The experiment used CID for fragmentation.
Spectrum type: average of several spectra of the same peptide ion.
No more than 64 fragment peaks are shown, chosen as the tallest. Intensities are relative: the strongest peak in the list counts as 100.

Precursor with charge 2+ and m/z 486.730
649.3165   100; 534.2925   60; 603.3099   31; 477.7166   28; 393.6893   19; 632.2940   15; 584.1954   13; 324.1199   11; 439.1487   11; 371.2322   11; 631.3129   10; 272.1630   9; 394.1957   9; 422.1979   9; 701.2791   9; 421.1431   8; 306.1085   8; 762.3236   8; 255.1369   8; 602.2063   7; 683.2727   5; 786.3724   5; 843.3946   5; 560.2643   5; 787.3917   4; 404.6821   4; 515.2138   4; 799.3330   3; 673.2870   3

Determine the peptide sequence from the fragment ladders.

Precursor at m/z 486.730 and 2+, hence neutral mass 971.445 Da.

y series read C-terminus first; origin at water plus a proton (19.018):
y2 272.1630: +253.1452 = a gap that may be P + R (this step gives no order)
y3 371.2322: +99.0692 = V
y4 534.2925: +163.0603 = Y
y5 649.3165: +115.0240 = a gap consistent with D
y6 786.3724: +137.0559 = H
y7 843.3946: +57.0222 = G
From the last y ion up to MH+: 129.06 = E

The b ladder begins at 1.007 (a proton) and is read from the N-terminus:
b ion 324.1199: +323.1126 = residues not identified by this step
b ion 439.1487: +115.0288 = a gap consistent with D
b ion 602.2063: +163.0576 = Y
b ion 701.2791: +99.0728 = V
Last b ion to whole peptide (MH+, less water): 253.16 = a gap that may be P + R (this step gives no order)

The steps fix EGH[115.0288 Da]YV[253.1452 Da], where a mass stands for residues that they leave open.

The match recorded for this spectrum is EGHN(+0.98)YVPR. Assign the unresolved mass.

Gap 115.0288 -> N(+0.98) (115.027)
Gap 253.1452 -> PR (253.154)
The peptide's calculated mass is 971.446 Da.

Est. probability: 99%
Assigned peaks:
y5 649.3165
y4 534.2925
prec-H2O^2 477.7166
y6^2 393.6893
y5-NH3 632.2940
b5-H2O 584.1954
b3 324.1199
b4 439.1487
y3 371.2322
y2 272.1630
y6^2 isotope 394.1957
y7^2 422.1979
b6 701.2791
b4-H2O 421.1431
b3-H2O 306.1085
y2-NH3 255.1369
b5 602.2063
b6-H2O 683.2727
y6 786.3724
y7 843.3946
internal HN(+0.98)YV 515.2138
a6 673.2870